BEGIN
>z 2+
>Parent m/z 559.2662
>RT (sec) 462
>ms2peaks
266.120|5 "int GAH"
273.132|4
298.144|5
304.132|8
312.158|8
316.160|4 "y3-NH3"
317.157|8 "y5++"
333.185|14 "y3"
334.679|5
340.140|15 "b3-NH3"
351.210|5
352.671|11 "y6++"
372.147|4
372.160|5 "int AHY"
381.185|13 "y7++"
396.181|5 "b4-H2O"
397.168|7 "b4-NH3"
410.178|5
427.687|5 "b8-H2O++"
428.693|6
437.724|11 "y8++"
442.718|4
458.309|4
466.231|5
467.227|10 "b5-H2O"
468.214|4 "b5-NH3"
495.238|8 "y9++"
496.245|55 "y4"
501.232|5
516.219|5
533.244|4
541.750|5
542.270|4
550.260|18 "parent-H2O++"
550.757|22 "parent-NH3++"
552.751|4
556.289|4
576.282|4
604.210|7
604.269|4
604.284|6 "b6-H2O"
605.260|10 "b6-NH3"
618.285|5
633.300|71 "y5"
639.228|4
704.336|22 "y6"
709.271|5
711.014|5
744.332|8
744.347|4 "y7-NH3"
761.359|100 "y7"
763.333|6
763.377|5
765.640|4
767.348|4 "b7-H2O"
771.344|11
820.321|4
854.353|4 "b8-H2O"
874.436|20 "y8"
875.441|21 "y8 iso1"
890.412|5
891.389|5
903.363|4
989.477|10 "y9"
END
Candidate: QDLGAHYSAR - 99%
Calculated monoisotopic mass: 1116.5312 Da
Bond coverage: 7 of 9
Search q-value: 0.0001
Precursor neutral mass: 1116.518 Da
Termini: one end was not made by the enzyme
Residues the ladder does not order: S8-R10

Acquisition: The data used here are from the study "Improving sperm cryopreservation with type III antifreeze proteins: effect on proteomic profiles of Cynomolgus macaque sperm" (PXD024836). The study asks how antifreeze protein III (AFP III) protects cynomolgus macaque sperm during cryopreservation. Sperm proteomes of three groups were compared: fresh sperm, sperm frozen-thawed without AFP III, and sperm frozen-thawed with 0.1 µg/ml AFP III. The proteins underwent trypsin digestion. For these measurements the instrument was timsTOF Pro.